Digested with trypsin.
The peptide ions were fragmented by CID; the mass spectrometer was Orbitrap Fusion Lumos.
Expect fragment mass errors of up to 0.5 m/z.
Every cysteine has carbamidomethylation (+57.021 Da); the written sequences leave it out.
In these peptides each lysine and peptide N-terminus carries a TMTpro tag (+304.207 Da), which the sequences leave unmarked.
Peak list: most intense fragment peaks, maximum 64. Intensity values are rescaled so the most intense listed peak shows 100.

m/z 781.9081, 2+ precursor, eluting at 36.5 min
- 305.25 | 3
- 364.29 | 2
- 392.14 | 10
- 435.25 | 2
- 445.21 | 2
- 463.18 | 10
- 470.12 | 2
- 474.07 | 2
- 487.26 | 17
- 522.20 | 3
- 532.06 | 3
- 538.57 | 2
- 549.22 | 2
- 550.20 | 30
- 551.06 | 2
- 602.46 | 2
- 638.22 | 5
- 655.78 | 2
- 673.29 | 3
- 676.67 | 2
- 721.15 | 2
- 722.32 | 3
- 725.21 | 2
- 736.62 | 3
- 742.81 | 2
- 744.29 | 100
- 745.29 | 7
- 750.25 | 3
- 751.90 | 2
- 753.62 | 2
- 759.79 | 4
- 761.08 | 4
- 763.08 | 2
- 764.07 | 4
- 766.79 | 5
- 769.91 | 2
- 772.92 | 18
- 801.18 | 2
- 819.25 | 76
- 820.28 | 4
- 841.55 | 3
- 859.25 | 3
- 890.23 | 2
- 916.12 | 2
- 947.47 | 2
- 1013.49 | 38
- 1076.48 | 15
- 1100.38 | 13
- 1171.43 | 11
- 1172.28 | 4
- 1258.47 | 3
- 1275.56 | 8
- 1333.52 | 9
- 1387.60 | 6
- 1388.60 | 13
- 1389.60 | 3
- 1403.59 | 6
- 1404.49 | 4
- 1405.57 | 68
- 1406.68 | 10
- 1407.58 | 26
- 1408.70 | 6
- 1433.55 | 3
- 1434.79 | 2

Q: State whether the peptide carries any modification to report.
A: No, there is none to report.

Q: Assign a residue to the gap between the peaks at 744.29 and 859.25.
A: Delta = 114.96; match: aspartate (D) (residue mass 115.03).

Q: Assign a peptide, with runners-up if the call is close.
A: SASPGDAGEQAIR, 99%

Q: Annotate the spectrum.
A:
392.14	b1
435.25	a2
445.21	b2-H2O
463.18	b2
487.26	y4
522.20	a3
550.20	b3
551.06	b3 13C
673.29	y6
744.29	y7
745.29	y7 13C
772.92	parent-H2O^2+
819.25	b6
820.28	b6 13C
859.25	y8
890.23	b7
947.47	b8
1013.49	y10
1076.48	b9
1100.38	y11
1171.43	y12
1172.28	y12 13C
1258.47	b11-NH3
1275.56	b11
1388.60	b12
1389.60	b12 13C